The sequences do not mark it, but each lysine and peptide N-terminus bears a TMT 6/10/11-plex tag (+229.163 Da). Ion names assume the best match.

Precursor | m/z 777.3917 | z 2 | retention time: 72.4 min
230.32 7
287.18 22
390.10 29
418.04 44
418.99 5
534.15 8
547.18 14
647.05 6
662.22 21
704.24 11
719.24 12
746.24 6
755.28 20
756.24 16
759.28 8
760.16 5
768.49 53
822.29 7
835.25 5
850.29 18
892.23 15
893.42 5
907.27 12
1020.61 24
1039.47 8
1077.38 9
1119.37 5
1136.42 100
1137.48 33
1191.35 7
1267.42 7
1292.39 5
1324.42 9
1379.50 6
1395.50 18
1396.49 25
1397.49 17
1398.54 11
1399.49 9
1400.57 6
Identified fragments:
y5: 534.15
y7: 704.24
y8: 835.25
y9: 892.23
y10: 1039.47
y11: 1136.42
y12: 1267.42
b1: 287.18
b4: 662.22
b5: 719.24
b6: 850.29
b7: 907.27
b9: 1077.38
b10: 1191.35
b11: 1292.39
b12: 1379.50
y11-NH3: 1119.37
a2: 390.10
a6: 822.29
b2 or y8++: 418.04
prec-H2O++: 768.49
y9 13C: 893.42
y11 13C: 1137.48
Match: GMPFGMGLGNTSR, 99%
Theoretical neutral mass: 1552.7693 Da; Mass error: -0.3 ppm; Backbone bonds with an ion: 12 of 12; Protein match: Trinucleotide repeat-containing gene 6B protein (TNRC6B, Q9UPQ9); Order not fixed by the main ion series: none

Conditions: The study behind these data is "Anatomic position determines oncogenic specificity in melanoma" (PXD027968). This one is from Homo sapiens. Conditions of this sample: strain: WM3918; material: melanoma cells; genotype: CRKL overexpression; extract: anti-V5 immunoprecipitation; multiplexed groups: V5-tagged CRKL bait (6 replicates) and untagged CRKL control (5 replicates). Proteins were cut into peptides with trypsin. MS2 spectra: CID, acquired on Orbitrap Fusion Lumos. Fragment tolerance: 0.5 m/z.